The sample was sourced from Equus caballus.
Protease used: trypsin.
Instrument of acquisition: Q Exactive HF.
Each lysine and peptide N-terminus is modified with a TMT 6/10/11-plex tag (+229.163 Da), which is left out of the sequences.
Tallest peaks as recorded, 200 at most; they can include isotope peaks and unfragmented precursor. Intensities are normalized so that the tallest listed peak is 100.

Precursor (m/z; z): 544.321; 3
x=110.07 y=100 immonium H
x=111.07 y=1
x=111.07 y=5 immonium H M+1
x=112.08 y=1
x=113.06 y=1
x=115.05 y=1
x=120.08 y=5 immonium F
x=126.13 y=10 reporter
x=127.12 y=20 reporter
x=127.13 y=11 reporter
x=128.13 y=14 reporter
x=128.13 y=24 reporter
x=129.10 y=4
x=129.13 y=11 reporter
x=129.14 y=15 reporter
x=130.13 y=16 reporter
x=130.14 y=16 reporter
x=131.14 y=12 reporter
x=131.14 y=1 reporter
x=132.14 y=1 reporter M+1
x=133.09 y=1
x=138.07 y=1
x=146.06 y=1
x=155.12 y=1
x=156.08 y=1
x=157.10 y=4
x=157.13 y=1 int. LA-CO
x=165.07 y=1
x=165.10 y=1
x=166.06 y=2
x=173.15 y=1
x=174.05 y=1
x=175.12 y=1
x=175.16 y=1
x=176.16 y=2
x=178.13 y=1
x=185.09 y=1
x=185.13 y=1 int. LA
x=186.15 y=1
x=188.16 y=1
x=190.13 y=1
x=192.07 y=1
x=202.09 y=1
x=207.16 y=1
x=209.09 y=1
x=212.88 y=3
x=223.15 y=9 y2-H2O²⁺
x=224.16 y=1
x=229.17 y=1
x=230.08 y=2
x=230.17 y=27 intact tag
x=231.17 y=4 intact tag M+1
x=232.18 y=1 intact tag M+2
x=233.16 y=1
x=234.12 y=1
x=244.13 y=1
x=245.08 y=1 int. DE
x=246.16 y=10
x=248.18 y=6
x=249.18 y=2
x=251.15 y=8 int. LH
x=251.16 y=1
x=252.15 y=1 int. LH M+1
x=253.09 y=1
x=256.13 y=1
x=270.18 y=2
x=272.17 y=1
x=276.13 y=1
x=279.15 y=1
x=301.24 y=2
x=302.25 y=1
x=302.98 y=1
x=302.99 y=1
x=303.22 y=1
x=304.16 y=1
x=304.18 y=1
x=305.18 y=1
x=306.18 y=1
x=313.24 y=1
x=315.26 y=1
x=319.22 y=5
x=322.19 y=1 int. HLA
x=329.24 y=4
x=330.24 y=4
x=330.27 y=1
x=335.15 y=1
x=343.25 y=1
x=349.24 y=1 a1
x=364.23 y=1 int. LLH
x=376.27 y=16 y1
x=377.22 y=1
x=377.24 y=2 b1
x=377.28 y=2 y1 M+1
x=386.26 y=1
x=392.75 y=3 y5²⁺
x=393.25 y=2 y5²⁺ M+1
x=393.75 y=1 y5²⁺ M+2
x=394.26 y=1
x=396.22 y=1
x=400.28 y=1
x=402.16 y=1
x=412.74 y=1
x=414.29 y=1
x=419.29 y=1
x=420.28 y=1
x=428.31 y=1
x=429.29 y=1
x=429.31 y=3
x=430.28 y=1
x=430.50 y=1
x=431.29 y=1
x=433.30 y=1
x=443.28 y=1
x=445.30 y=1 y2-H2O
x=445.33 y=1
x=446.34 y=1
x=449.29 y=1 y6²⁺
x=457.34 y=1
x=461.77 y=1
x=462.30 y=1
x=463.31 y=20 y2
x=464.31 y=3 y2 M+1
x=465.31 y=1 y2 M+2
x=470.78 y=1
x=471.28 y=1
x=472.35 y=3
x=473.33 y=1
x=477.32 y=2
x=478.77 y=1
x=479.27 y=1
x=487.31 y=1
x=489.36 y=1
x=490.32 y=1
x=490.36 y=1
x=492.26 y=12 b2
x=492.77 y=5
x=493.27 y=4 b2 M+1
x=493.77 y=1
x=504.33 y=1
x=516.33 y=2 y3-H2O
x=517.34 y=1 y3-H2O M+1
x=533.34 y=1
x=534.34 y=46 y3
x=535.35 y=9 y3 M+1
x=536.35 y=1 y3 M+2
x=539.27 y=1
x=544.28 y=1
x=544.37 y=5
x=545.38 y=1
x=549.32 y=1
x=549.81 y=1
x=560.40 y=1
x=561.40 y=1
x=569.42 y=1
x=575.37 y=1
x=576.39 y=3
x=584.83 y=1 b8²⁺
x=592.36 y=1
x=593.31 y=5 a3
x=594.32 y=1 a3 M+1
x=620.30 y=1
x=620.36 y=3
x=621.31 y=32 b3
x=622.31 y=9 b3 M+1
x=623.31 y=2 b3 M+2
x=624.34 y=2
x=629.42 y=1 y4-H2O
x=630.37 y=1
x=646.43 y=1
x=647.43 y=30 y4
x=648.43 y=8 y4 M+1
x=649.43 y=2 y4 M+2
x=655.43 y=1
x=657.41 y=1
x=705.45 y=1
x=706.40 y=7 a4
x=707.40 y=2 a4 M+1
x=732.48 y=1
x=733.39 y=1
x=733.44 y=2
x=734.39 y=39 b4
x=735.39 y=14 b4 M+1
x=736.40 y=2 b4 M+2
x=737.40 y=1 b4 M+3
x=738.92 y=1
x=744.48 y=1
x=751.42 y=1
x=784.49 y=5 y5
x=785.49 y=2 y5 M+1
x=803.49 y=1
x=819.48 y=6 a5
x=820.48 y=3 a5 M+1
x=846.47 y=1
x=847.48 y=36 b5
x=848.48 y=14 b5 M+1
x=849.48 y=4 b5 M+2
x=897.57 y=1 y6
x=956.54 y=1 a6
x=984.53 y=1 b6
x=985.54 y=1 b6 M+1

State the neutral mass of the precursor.
1629.941 Da, calculated as (m/z − 1.00728) × 3.

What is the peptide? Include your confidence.
1. FDELLHLASK (firm)